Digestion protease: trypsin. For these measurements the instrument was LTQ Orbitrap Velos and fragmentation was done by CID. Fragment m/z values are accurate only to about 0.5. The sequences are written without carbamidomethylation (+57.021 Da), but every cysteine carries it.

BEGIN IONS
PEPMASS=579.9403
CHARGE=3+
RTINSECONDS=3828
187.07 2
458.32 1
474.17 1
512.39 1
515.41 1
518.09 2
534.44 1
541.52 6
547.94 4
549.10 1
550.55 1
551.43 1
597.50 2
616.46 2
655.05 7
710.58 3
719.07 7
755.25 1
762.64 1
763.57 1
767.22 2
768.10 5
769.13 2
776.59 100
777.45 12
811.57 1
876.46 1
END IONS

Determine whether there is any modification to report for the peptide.
Nope.

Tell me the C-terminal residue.
Lysine (K)

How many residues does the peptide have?
A total of 15 residues.

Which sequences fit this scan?
* SVDQDVFANSYHLDK: almost certain, 99%

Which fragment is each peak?
* 547.94 = y9++
* 655.05 = y11++
* 719.07 = y12++
* 776.59 = y13++

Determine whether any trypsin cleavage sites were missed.
No site was missed.